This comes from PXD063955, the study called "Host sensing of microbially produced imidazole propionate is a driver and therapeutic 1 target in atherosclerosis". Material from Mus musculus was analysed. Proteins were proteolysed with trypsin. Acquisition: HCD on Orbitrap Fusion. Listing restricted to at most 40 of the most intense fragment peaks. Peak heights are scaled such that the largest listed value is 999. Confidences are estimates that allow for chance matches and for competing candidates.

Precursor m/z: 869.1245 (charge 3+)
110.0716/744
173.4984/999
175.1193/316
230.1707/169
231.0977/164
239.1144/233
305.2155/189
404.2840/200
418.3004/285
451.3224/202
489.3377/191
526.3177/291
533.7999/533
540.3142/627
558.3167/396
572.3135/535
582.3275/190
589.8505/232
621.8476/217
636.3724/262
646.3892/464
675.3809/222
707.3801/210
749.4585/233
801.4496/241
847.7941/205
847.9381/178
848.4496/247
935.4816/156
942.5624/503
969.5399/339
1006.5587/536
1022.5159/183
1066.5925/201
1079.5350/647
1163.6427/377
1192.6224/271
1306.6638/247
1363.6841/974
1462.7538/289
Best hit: [TMTpro]-LAM[Oxidation]LQEHVGNLGSSSDLASTVR (99%)
Modifications: a TMTpro tag on the N-terminus and oxidation on M3; Molecular formula: C103[13C]7H186N30[15N]2O38S; Calculated mass: 2604.3502 Da; Intensity explained: 58%; Bonds covered: 15 of 21; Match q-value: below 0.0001; Protein: Cytoskeleton-associated protein 4 (Ckap4, Q8BMK4); Location: 428-449; Protein's organism: Mus musculus; Neutral mass: 2604.352 Da
Fragment annotation: 175.1193 y1+, 646.3892 y6+, 848.4496 y8+, 935.4816 y9+, 1022.5159 y10+, 1079.5350 y11+, 1192.6224 y12+, 1306.6638 y13+, 1363.6841 y14+, 1462.7538 y15+, 418.3004 b1+, 489.3377 b2+, 636.3724 b3+, 749.4585 b4+, 1006.5587 b6+, 572.3135 b7++, 621.8476 b8++, 707.3801 b10++, 942.5624 b6-CH4SO+, 847.7941 prec-CH4SO+++, 110.0716 immonium H, 305.2155 intact tag